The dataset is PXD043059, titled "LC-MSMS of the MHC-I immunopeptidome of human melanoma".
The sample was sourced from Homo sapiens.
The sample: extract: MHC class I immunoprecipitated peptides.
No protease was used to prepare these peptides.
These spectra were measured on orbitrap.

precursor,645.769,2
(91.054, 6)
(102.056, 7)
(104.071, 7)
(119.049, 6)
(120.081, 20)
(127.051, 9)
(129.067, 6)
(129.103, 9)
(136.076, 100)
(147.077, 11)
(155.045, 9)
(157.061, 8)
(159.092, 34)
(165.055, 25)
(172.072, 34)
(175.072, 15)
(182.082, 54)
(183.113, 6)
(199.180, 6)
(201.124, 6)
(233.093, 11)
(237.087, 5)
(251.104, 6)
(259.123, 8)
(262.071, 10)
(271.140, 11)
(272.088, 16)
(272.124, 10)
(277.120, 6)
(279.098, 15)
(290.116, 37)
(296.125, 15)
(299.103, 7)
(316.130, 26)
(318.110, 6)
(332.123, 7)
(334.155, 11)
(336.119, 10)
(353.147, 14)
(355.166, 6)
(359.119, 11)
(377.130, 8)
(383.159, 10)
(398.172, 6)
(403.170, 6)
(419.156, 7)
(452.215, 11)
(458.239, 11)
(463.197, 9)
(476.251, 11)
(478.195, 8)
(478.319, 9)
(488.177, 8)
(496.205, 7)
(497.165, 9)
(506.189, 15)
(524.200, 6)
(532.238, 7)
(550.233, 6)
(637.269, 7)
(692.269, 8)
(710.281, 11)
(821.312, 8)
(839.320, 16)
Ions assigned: y_1 +Y at 182.082, y_2 +N at 296.125, y_3 +G at 353.147, y_4 +V at 452.215, b_2 +SS at 175.072, b_4 +DS at 377.130, b_5 +F at 524.200, b_6 +W at 710.281, b_7 +E at 839.320, y_2-NH3 at 279.098, y_3-NH3 at 336.119, b_2-H2O at 157.061, b_3-H2O at 272.088, b_4-H2O at 359.119, b_5-H2O at 506.189, b_6-H2O at 692.269, b_7-H2O at 821.312, a_2 at 147.077, a_5 at 496.205, int GN at 172.072, int VGN at 271.140, int WE at 316.130, int FW at 334.155, int FWE at 463.197, int SFWE at 550.233, Imm-E at 102.056, Imm-F at 120.081, Imm-Y at 136.076, Imm-W at 159.092
First choice: SSDSFWEVGNY
How sure: very strong, 99%
Share of listed intensity explained: 62%
Bond coverage: 8 of 10
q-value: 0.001
Neutral mass: 1289.523 Da
Order not shown by the fragments: D3-S4